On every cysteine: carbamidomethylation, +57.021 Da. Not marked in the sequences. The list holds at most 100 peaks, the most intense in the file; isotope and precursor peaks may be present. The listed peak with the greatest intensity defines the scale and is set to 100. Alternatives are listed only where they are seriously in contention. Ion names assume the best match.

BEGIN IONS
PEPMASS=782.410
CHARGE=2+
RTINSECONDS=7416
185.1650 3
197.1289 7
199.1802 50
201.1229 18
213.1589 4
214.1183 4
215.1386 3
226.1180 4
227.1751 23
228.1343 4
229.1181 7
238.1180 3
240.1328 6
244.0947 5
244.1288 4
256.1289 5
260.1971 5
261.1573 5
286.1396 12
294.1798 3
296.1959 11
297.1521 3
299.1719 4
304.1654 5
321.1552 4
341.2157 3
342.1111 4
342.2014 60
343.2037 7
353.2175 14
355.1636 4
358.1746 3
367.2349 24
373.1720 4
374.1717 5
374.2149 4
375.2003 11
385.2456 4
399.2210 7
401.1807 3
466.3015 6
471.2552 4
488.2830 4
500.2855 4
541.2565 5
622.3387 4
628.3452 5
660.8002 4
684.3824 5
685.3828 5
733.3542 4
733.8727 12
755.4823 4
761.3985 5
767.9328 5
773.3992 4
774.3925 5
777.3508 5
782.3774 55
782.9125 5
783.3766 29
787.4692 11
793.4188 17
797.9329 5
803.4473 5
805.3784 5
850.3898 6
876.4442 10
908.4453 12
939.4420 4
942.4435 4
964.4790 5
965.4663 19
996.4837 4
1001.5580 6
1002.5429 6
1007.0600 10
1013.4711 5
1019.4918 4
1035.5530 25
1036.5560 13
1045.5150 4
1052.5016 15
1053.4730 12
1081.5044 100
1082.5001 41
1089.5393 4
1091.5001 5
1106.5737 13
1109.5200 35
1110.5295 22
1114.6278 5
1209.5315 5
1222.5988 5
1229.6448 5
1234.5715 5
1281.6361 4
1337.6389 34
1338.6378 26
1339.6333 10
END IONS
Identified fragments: 261.1573 = y2 +NK | 375.2003 = y3 +N | 488.2830 = y4 +L | 793.4188 = y7 +GTF | 908.4453 = y8 +N[Deamidated] | 965.4663 = y9 +G | 1052.5016 = y10 +S | 1109.5200 = y11 +G | 1222.5988 = y12 +L | 1337.6389 = y13 +D | 227.1751 = b2 +II | 342.2014 = b3 +D | 244.1288 = y2-NH3 | 358.1746 = y3-NH3 | 471.2552 = y4-NH3 | 1091.5001 = y11-H2O | 660.8002 = y13-NH3^2+ | 199.1802 = a2 | 773.3992 = p-H2O^2+ | 286.1396 = internal DLG | 373.1720 = internal DLGS | 399.2210 = internal IDLG | 343.2037 = b3 M+1 | 1110.5295 = y11 M+1 | 1338.6378 = y13 M+1 | 1339.6333 = y13 M+2
Proposed peptide: IIDLGSGN[Deamidated]GTFLNNK (0.99)
Elemental formula: C68H110N18O24 | Explained intensity: 37% | Protein: Smad nuclear-interacting protein 1 (SNIP1, Q8TAD8) | Residues: 328-342 | Neutral mass: 1562.805 Da | Residues the ladder does not order: G9-F11, N14-K15

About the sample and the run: The sample originates from Homo sapiens. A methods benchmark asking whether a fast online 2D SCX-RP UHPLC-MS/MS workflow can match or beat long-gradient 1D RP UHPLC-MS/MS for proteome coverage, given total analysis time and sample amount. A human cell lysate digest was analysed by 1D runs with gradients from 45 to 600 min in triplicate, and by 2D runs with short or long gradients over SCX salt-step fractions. Conditions of this sample: material: cell lysate tryptic digest; method: 1D RP UHPLC-MS/MS, 240 min gradient. The data were collected using HCD fragmentation.